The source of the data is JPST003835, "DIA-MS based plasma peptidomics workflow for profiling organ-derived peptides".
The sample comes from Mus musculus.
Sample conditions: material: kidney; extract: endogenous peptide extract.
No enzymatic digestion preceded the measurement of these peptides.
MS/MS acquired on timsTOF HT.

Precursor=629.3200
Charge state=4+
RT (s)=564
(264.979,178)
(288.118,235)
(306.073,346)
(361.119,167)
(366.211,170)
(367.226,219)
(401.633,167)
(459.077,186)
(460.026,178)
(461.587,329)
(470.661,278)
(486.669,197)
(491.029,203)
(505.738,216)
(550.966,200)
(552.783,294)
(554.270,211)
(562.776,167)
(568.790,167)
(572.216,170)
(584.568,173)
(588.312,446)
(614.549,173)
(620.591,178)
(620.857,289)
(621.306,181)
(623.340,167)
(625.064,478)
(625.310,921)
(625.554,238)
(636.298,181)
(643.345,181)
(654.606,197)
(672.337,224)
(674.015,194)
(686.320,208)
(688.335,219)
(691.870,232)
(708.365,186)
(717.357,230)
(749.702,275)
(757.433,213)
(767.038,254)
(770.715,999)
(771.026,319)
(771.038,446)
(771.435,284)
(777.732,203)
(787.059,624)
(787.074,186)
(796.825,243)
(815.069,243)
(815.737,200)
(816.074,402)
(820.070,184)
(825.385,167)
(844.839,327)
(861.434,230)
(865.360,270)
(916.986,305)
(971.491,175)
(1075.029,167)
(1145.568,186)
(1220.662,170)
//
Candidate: ANMYRGGDGPLHVSRGKTNHPLH
Probability correct: 0.90
Also possible: none in contention
PTMs: none; Molecular formula: C107H168N38O31S; Monoisotopic mass: 2513.2458 Da; Mass error: +2.0 ppm; Matched intensity: 23%; Backbone bonds with an ion: 7 of 22; Protein: Choline dehydrogenase, mitochondrial (Chdh, Q8BJ64); Protein positions: 179-201; Taxon: Mus musculus; Residues the ladder does not order: N2-R5, G6-D8, G9-L11, V13-H20, P21-L22
Ions assigned: 366.211 (y3) | 461.587 (y12+++) | 623.340 (y11++) | 625.064 (p-NH3++++) | 625.310 (p-NH3++++ 13C) | 636.298 (b5) | 691.870 (y12++) | 787.059 (b22+++) | 815.069 (y22+++) | 865.360 (b8) | 1075.029 (b20++)